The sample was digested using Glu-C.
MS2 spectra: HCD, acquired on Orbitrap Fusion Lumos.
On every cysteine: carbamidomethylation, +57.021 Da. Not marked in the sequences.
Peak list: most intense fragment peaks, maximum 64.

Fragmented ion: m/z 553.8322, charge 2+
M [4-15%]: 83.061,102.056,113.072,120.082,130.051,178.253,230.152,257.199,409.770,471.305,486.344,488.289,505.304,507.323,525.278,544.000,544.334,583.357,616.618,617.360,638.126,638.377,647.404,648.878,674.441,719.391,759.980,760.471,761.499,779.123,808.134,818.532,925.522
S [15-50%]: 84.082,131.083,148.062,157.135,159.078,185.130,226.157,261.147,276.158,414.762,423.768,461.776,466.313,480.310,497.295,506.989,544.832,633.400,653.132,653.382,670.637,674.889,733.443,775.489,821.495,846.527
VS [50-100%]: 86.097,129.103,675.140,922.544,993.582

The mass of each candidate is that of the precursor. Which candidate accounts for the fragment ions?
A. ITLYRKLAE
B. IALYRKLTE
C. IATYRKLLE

Best fit: C
For the b and y ions, the match counts are 5 for A, 7 for B and 12 for C.

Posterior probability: 99%
Fragment assignments: {"y1": 148.06, "y2": 261.15, "y6": 821.50, "y7": 922.54, "y7(2+)": 461.78, "y8": 993.58, "y8(2+)": 497.30, "b2": 185.13, "b6": 733.44, "b7": 846.53, "b7(2+)": 423.77, "b8(2+)": 480.31, "y1-H2O": 130.05, "y8-H2O(2+)": 488.29, "b7-H2O(2+)": 414.76, "b8-H2O(2+)": 471.31, "a2": 157.14, "a7": 818.53, "prec-H2O(2+)": 544.83, "immonium K-NH3": 84.08, "immonium L/I": 86.10, "immonium E": 102.06}